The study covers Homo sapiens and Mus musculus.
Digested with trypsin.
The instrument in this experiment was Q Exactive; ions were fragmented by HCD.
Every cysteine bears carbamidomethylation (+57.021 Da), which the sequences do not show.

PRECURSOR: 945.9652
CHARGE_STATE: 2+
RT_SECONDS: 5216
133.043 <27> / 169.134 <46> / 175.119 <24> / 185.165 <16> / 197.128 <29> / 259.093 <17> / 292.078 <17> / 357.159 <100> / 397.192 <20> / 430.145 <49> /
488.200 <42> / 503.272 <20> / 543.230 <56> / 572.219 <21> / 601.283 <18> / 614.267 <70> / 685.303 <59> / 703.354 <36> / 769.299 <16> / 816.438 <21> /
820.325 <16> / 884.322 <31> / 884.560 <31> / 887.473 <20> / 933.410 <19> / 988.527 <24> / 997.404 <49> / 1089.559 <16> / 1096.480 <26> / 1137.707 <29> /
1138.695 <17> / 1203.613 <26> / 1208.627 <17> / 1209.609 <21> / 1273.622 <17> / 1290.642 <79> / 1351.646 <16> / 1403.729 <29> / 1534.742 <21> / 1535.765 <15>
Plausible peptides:
* (+26)-AVCMLSNTTAIAEAWAR [90%]
Modifications: an acetaldehyde adduct on the N-terminus | Residues whose order the peaks leave open: A1-V2, A12-E13, A14-A16
Fragment matches: 175.119 [y1 +R], 503.272 [y4 +AWA], 703.354 [y6 +AE], 816.438 [y7 +I], 887.473 [y8 +A], 988.527 [y9 +T], 1089.559 [y10 +T], 1203.613 [y11 +N], 1290.642 [y12 +S], 1403.729 [y13 +L], 197.128 [b2 +(+26)-AV], 357.159 [b3 +C], 488.200 [b4 +M], 601.283 [b5 +L], 1273.622 [y12-NH3], 169.134 [a2], 292.078 [int CM], 133.043 [C(cam) immonium]